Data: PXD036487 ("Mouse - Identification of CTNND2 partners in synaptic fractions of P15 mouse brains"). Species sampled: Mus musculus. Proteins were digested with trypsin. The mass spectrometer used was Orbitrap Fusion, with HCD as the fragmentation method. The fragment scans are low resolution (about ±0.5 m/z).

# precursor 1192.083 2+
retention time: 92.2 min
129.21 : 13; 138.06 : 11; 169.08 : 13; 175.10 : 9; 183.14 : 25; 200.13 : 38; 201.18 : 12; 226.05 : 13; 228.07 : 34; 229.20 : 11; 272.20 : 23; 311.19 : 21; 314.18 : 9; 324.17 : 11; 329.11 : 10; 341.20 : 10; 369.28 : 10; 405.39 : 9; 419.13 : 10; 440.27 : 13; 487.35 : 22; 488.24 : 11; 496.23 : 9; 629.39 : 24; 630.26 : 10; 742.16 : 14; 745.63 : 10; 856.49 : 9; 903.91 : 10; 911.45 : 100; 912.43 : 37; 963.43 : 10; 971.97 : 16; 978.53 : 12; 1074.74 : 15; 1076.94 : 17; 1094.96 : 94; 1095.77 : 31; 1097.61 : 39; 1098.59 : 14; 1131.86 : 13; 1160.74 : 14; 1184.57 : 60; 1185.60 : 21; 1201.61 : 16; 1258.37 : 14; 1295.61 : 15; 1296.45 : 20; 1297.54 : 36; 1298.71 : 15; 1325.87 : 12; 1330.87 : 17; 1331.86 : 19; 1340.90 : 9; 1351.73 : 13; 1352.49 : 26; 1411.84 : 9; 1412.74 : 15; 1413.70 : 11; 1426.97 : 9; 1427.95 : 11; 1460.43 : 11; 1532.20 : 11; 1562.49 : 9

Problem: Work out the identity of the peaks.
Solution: 175.10 [y1 +R]; 272.20 [y2 +P]; 911.45 [y8]; 1097.61 [y9 +W]; 1184.57 [y10 +S]; 1297.54 [y11 +I]; 1412.74 [y12 +D]; 963.43 [y17 2+]; 228.07 [b2 +NI]; 329.11 [b3 +T]; 311.19 [b3-H2O]; 440.27 [b4-H2O]; 200.13 [a2]; 912.43 [y8 13C]; 1098.59 [y9 13C]; 1185.60 [y10 13C]; 1298.71 [y11 13C]; 1413.70 [y12 13C]

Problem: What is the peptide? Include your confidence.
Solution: NITEPLCSLDISWPQNATQPR
Estimated confidence: confident
Next best: -

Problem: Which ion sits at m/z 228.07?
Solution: m/z 228.07 represents b2, namely the first 2 residues (NI), charge 1+.